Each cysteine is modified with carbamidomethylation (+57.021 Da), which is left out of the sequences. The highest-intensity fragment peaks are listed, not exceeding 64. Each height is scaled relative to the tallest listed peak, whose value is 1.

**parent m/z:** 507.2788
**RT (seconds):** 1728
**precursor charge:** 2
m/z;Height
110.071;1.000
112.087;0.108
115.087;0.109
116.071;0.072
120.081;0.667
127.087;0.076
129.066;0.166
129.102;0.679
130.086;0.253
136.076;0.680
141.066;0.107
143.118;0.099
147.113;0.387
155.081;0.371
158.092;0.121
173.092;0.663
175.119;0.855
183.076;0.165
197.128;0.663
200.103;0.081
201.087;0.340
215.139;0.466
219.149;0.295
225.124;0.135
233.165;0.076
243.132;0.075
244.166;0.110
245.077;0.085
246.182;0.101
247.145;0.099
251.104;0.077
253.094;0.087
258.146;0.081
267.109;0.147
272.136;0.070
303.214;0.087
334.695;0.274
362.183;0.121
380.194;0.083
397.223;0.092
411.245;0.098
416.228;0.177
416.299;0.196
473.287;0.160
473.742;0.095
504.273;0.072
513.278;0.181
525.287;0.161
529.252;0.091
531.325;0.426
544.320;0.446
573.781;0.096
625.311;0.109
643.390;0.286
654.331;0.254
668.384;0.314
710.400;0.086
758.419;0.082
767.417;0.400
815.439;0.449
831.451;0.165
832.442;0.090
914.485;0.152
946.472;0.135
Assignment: VFLENHVR
Match probability: 99%
Close rivals: nothing close
Calculated monoisotopic mass: 1012.5454 Da
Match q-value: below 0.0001
Protein: Cullin-2 (CUL2, G1T810)
Protein positions: 63-70
Residues whose order the peaks leave open: H6-V7
Marked peaks:
m/z 110.071: imm H
m/z 112.087: imm R-NH3
m/z 120.081: imm F
m/z 158.092: y1-NH3
m/z 175.119: y1
m/z 219.149: a2
m/z 247.145: b2
m/z 411.245: y3
m/z 525.287: y4
m/z 654.331: y5
m/z 767.417: y6
m/z 914.485: y7

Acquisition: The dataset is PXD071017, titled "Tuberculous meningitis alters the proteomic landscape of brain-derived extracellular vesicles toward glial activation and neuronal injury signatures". Source organism: Oryctolagus cuniculus. Sample conditions: material: brain-derived extracellular vesicles. Proteins were proteolysed with trypsin. Instrument | Orbitrap Exploris 240.